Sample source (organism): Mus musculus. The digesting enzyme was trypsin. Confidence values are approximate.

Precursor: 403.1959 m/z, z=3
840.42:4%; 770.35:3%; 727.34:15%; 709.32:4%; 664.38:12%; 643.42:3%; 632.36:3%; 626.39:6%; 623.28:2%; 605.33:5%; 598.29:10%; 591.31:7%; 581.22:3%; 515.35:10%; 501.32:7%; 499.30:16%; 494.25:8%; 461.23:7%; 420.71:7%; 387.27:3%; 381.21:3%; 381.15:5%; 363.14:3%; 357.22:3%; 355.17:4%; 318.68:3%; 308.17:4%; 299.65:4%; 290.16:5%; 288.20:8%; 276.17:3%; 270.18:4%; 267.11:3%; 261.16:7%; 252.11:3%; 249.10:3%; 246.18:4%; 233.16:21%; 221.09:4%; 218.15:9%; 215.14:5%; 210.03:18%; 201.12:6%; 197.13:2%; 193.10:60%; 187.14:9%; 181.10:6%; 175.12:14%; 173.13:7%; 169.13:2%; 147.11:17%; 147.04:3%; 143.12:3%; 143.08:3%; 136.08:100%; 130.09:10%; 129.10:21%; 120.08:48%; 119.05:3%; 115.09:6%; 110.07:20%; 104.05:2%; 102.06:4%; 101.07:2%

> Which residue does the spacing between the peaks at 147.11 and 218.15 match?
The difference is 71.04, which corresponds to alanine (A), residue mass 71.04.

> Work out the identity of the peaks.
147.11 -> y1, 218.15 -> y2, 461.23 -> y4, 598.29 -> y5, 299.65 -> y5²⁺, 727.34 -> y6, 840.42 -> y7, 420.71 -> y7²⁺, 494.25 -> y8²⁺, 221.09 -> b2, 129.10 -> y1-H2O, 130.09 -> y1-NH3, 201.12 -> y2-NH3, 709.32 -> y6-H2O, 355.17 -> y6-H2O²⁺, 193.10 -> a2, 233.16 -> internal-FL-CO, 249.10 -> internal-EH-H2O, 252.11 -> internal-HN, 261.16 -> internal-FL, 267.11 -> internal-EH, 363.14 -> internal-EHN-H2O, 381.15 -> internal-EHN, 102.06 -> imm. E, 110.07 -> imm. H, 120.08 -> imm. F, 136.08 -> imm. Y

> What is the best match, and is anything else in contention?
GYFLEHNEAK
Chance of being right: 0.99

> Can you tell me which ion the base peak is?
What appears at m/z 136.08 is imm. Y, namely the immonium ion of tyrosine.